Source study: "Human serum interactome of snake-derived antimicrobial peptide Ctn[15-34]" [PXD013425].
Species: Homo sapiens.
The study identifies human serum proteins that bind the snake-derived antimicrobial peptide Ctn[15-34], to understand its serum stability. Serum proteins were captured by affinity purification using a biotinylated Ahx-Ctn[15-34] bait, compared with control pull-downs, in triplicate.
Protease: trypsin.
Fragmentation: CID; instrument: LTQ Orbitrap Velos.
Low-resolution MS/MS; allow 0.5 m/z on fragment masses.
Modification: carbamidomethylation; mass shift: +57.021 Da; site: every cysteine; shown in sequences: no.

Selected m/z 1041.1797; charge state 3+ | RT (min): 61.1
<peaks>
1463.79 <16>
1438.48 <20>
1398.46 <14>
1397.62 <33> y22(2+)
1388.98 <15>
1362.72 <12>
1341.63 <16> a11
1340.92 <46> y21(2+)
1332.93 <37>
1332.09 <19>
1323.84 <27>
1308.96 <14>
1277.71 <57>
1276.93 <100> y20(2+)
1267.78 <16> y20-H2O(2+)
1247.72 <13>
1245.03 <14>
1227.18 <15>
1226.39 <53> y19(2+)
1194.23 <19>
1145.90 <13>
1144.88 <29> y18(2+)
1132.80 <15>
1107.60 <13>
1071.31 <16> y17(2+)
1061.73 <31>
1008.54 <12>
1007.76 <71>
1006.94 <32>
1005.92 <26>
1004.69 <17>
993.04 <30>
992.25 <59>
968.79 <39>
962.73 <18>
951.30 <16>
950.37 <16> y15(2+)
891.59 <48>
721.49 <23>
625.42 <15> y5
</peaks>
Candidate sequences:
#1 LSQLQTYM(+15.99)IQFDQYIKDSYDLHDLK - 0.90
PTMs: oxidation on M8
Chemical formula: C141H213N33O45S
Error: +1.9 ppm
Matched intensity: 31%
Cleavages seen: 8 of 24
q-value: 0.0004
Protein: Apolipoprotein B-100 (APOB, P04114)
Species: Homo sapiens
Stretches of unproven order: L1-Q3, I9-Q10, F11-D20, L21-K25